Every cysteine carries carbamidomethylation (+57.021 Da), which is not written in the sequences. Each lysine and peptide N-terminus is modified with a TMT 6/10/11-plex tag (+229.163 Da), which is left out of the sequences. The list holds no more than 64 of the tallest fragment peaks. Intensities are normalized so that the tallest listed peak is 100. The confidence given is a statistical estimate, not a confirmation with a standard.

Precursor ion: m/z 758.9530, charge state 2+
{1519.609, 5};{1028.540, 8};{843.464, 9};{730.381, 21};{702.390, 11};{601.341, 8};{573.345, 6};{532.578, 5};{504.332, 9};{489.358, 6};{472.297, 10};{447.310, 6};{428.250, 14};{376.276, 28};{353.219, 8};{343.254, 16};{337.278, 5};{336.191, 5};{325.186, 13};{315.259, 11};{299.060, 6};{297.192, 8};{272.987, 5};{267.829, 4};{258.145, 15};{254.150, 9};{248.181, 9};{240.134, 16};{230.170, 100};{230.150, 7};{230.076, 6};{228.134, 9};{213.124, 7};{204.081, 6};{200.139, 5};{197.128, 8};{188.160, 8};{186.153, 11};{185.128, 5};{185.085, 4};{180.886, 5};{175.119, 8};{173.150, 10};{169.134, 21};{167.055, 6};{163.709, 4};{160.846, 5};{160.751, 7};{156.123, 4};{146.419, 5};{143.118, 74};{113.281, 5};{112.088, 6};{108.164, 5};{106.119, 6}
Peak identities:
376.28,y1
489.36,y2
343.25,b1
472.30,b2
601.34,b3
730.38,b4
843.46,b5
1028.54,b7
315.26,a1
573.35,a3
702.39,a4
230.17,tag ion
Peptide candidates:
1. LEEELANLK | firm, 99%
Elemental formula: C62[13C]8H119N13[15N]2O21
Precursor mass error: +0.0 ppm
Bond coverage: 7 of 8
Order not fixed by the main ion series: A6-N7

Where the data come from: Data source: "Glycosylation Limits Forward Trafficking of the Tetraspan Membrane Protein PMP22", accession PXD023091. The sample derives from Homo sapiens. The sample: strain: HEK293; material: cell lysate; treatment: anti-myc co-immunoprecipitation (PMP22 bait); extract: anti-myc immunoprecipitate; method: TMT 6-plex, MudPIT LC-MS/MS. Digest: trypsin. The method of fragmentation was HCD.